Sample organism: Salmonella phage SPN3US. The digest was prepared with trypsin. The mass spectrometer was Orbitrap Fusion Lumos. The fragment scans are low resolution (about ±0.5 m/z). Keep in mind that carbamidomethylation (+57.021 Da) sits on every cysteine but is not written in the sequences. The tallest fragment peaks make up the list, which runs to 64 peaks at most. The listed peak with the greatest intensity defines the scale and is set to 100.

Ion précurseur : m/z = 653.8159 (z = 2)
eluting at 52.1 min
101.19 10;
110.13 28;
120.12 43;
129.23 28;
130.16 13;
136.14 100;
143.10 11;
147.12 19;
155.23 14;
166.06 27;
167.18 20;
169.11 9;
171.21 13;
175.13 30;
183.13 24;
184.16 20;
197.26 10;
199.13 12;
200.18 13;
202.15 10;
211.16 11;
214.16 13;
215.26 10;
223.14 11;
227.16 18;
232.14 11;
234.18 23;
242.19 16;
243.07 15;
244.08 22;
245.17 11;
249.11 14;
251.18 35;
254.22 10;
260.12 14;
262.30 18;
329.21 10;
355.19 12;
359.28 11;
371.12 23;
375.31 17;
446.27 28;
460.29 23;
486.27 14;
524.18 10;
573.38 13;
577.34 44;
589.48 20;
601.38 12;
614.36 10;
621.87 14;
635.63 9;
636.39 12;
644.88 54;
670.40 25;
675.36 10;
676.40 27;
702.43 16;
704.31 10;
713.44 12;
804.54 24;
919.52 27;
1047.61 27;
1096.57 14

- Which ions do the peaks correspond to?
  175.13 = y1, 262.30 = y2, 375.31 = y3, 446.27 = y4, 577.34 = y5, 676.40 = y6, 804.54 = y7, 919.52 = y8, 460.29 = y8++, 1047.61 = y9, 260.12 = b2, 242.19 = b2-H2O, 371.12 = b3-NH3, 486.27 = b4-NH3, 101.19 = a1, 232.14 = a2, 644.88 = parent-H2O++

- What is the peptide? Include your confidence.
  QMQDQVMALSR, probability 99%

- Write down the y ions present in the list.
  y1, y2, y3, y4, y5, y6, y7, y8 and y9.

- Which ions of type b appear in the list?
  b2.

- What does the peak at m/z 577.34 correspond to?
  The peak at m/z 577.34 comes from y5, that is, the last 5 residues (MALSR), charge 1+.

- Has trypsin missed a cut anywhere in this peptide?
  No missed sites.